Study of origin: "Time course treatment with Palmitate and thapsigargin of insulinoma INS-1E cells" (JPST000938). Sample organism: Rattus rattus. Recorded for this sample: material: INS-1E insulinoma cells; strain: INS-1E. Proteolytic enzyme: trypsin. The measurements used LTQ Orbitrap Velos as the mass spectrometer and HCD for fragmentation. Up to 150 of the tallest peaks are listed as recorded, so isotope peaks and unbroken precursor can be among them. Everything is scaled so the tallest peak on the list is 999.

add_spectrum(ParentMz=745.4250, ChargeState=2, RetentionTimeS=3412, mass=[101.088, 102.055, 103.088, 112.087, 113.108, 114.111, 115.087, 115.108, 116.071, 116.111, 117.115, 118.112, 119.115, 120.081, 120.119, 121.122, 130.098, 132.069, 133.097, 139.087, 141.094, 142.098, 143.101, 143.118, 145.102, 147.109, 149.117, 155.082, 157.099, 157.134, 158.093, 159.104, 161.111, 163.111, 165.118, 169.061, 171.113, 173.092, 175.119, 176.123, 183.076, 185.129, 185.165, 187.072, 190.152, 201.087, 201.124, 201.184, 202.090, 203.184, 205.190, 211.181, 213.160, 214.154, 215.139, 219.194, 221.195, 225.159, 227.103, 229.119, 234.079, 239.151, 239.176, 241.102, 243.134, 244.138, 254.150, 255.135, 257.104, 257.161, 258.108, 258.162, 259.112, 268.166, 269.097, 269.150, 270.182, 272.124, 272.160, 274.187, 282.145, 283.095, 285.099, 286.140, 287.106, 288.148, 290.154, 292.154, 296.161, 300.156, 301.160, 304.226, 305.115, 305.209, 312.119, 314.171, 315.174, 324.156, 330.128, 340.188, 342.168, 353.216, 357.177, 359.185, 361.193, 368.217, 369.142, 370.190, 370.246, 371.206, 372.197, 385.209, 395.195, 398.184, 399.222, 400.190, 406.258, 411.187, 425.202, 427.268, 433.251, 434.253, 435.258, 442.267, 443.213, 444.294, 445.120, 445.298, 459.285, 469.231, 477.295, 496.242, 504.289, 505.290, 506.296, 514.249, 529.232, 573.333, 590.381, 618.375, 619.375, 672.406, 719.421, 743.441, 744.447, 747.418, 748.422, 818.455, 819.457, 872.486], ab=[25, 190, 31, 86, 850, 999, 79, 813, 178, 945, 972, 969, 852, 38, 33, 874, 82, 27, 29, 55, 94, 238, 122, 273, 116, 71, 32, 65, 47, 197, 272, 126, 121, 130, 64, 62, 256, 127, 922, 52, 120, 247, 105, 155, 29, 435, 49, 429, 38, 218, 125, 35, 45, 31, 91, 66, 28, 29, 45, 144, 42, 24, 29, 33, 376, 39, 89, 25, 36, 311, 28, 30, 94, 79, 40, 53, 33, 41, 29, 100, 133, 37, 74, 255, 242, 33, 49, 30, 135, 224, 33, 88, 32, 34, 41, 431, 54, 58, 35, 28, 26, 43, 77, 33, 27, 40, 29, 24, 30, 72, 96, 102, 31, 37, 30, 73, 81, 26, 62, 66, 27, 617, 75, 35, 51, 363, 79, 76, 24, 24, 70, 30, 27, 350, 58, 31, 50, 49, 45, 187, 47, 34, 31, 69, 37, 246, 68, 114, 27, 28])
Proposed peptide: [iTRAQ8plex]-EALEAVEGLVR - 0.99
Calculated mass: 1488.8455 Da
Error: -6.7 ppm
Neutral mass: 1488.835 Da
Residues the ladder does not order: G8-L9
Explained peaks: 114.111 (reporter); 117.115 (reporter); 118.112 (reporter); 116.111 (reporter); 175.119 (y_1); 121.122 (reporter); 119.115 (reporter); 113.108 (reporter); 115.108 (reporter); 434.253 (b_1); 314.171 (internal ALE); 444.294 (y_4); 505.290 (b_2); 257.161 (y_2-17); 158.093 (y_1-17); 286.140 (internal VEG); 747.418 (b_4); 300.156 (internal EAV); 102.055 (imm E); 618.375 (b_3); 296.161 (internal ALE-18); 282.145 (internal EAV-18); 818.455 (b_5); 385.209 (internal ALEA); 274.187 (y_2); 112.087 (imm R-17); 406.258 (a_1); 357.177 (internal AVEG); 445.298 (y_4 M+1); 435.258 (b_1 M+1); 477.295 (a_2); 743.441 (y_7); 748.422 (b_4 M+1); 427.268 (y_4-17); 506.296 (b_2 M+1); 315.174 (internal ALE M+1); 176.123 (y_1 M+1); 573.333 (y_5); 619.375 (b_3 M+1); 590.381 (a_3); 744.447 (y_7 M+1); 305.209 (cleaved tag); 672.406 (y_6); 270.182 (internal GLV); 120.119 (reporter); 301.160 (internal EAV M+1); 719.421 (a_4); 399.222 (internal VEGL); 258.162 (y_2-17 M+1); 370.246 (y_3-17); 872.486 (y_8); 819.457 (b_5 M+1)